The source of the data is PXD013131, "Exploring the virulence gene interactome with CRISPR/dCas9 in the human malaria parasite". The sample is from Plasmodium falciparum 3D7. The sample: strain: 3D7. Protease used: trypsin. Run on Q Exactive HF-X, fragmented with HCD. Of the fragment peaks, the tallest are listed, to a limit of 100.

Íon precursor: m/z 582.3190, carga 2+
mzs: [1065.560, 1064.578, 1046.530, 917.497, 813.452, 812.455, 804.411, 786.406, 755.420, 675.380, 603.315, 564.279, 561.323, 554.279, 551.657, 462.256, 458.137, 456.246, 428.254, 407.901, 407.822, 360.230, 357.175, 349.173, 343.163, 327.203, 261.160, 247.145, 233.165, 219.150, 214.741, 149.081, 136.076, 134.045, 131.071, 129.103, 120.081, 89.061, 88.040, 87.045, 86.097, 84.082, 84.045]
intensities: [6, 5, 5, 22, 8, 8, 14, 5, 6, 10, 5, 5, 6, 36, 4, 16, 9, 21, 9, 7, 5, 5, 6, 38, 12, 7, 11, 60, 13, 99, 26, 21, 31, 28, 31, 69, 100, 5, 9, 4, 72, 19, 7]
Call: VFLENVIKDS (confident)
Mods: none
Mass error: +0.0 ppm
Cleavages seen: 7 of 9
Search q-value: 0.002
Taxon: Plasmodium falciparum
Peptide ends: one end was not made by the enzyme
Stretches of unproven order: K8-S10
Assigned peaks: 349.17 (y3), 462.26 (y4), 561.32 (y5), 675.38 (y6), 804.41 (y7), 917.50 (y8), 1064.58 (y9), 247.15 (b2), 360.23 (b3), 603.32 (b5), 88.04 (y1-H2O), 786.41 (y7-H2O), 219.15 (a2), 233.17 (int(FL-CO)), 261.16 (int(FL)), 327.20 (int(NVI)), 343.16 (int(ENV)), 357.18 (int(LEN)), 456.25 (int(LENV)), 84.05 (imm(E-H2O)), 84.08 (imm(K-NH3)), 86.10 (imm(L/I)), 120.08 (imm(F))